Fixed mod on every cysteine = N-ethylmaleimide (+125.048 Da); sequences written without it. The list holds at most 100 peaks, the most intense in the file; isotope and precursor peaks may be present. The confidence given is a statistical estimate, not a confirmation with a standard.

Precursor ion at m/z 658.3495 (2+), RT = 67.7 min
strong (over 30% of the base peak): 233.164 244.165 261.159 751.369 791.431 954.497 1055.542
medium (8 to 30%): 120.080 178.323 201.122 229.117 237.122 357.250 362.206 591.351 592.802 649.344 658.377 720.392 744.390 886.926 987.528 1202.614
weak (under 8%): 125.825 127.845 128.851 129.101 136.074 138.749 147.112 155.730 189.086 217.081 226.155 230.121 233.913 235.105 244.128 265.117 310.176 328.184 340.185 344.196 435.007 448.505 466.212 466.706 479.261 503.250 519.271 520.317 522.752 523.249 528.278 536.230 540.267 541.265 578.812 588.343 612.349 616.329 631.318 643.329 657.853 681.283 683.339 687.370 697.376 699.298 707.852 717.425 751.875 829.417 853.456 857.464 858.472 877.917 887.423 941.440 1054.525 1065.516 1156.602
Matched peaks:
- y1 +K, 147.112
- y2 +P, 244.165
- y3 +L, 357.250
- y4 +Y, 520.317
- y5 +A, 591.351
- y6 +E, 720.392
- y7 +A, 791.431
- y8 +Y, 954.497
- y9 +T, 1055.542
- y9++, 528.278
- y10 +F, 1202.614
- b2 +IF, 261.159
- b3 +T, 362.206
- y1-H2O, 129.101
- y2-H2O, 226.155
- y9-H2O++, 519.271
- y10-H2O++, 592.802
- b3-H2O, 344.196
- b8-H2O, 941.440
- b9-H2O, 1054.525
- a2, 233.164
- precursor-H2O++, 649.344
- int. TY-CO, 237.122
- int. TY, 265.117
- imm(F), 120.080
- imm(Y), 136.074
ID: IFTYAEAYLPK (confidence 99%)
Error: -1.2 ppm | Explained intensity: 57% | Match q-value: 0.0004

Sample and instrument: The study covers Yarrowia lipolytica and Rhodotorula toruloides. The sample: strain: IFO0880; material: cells; method: label-free data-dependent acquisition, Orbitrap Fusion Lumos. Enzymatic digestion was performed using trypsin. Which fragmentation method? HCD.